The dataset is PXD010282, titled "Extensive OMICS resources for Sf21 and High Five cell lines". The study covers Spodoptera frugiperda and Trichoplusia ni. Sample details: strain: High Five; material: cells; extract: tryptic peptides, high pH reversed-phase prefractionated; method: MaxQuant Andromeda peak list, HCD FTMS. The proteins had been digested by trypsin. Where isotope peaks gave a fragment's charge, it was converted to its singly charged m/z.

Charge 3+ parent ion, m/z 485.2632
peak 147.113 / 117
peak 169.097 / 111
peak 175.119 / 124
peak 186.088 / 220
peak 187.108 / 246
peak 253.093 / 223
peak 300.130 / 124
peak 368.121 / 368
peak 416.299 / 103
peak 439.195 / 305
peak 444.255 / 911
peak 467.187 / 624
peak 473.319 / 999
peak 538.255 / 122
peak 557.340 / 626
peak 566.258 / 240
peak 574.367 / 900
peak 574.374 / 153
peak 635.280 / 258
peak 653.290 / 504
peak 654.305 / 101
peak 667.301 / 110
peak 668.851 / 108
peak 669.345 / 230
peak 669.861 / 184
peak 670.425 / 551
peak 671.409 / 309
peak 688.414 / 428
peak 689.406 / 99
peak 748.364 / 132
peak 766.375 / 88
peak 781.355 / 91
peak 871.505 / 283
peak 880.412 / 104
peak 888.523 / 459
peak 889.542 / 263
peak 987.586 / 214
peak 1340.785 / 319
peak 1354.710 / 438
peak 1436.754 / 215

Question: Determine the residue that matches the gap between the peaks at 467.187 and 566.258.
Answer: For a gap of 99.071, the match is valine (V), with residue mass 99.068.

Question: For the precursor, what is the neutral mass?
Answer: Mass (neutral) 1452.768 Da, computed as (m/z − 1.00728) × 3.

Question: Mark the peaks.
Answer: 473.319 = y4, 574.367 = y5, 557.340 = y5-NH3, 467.187 = b4, 653.290 = b6, 888.523 = y8, 1354.710 = y12, 688.414 = y6, 368.121 = internal DDH, 439.195 = a4, 871.505 = y8-NH3, 635.280 = b6-H2O, 187.108 = a2, 566.258 = b5, 669.345 = y12-NH3^2+, 253.093 = internal DH, 987.586 = y9, 748.364 = b7-H2O, 147.113 = y1, 668.851 = y12-H2O^2+, 880.412 = b8, 416.299 = y3, 766.375 = b7

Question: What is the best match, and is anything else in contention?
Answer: VDDHVSLNTGLRK (99%)

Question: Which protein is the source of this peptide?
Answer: GAS2-like protein pickled eggs (LOC118274467, A0A9R0DCB6, Spodoptera frugiperda), residues 491 to 503; the same sequence is also encoded elsewhere (other genes: 1).

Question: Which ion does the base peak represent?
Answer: You are looking at y4 at m/z 473.319, which corresponds to the last 4 residues (GLRK), charge 1+.

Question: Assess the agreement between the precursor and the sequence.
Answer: A theoretical m/z of 485.2634 puts the error at -0.5 ppm.

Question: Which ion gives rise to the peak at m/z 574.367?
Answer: mz=574.367; ion=y5; description=the last 5 residues (TGLRK), charge 1+